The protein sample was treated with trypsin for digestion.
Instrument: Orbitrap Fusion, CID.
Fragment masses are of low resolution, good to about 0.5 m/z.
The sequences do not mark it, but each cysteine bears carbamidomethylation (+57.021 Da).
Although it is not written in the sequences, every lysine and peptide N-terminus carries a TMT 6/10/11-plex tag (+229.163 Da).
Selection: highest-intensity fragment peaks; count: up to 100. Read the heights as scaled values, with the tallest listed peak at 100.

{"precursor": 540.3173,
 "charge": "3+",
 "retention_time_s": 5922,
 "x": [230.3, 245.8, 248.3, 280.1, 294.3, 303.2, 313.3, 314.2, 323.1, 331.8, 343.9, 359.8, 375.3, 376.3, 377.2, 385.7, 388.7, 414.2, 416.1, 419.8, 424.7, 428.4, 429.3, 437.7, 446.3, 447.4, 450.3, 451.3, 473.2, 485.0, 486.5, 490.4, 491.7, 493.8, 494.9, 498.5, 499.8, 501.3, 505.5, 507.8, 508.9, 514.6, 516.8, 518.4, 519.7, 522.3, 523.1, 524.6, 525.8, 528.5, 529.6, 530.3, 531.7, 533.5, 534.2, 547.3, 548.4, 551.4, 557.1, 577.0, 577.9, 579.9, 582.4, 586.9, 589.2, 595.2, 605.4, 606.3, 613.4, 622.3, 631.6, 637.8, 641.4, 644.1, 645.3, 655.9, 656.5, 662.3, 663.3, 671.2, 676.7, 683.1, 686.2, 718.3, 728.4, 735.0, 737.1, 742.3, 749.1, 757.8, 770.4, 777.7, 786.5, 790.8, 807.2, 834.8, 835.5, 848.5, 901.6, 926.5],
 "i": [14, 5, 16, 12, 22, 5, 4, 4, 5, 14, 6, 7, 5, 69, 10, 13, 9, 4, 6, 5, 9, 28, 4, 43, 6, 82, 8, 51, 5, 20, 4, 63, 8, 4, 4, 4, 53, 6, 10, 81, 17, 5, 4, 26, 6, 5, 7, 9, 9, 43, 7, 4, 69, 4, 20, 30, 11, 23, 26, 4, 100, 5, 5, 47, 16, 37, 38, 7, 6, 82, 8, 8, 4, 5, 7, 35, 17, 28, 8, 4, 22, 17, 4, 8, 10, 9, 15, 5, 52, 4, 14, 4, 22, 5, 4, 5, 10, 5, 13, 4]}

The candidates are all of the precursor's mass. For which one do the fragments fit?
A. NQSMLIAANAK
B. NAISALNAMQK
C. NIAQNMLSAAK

Final answer: C, NIAQNMLSAAK. Per candidate, the matched b and y ions number 3 for A, 4 for B and 12 for C.

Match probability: 99%
Annotation:
| m/z | ion |
|---|---|
| 376.3 | y1 |
| 447.4 | y2 |
| 518.4 | y3 |
| 605.4 | y4 |
| 359.8 | y5^2+ |
| 656.5 | b4 |
| 770.4 | b5 |
| 385.7 | b5^2+ |
| 901.6 | b6 |
| 451.3 | b6^2+ |
| 507.8 | b7^2+ |
| 551.4 | b8^2+ |
| 586.9 | b9^2+ |
| 622.3 | b10^2+ |
| 577.9 | b9-H2O^2+ |
| 377.2 | y1 13C |
| 606.3 | y4 13C |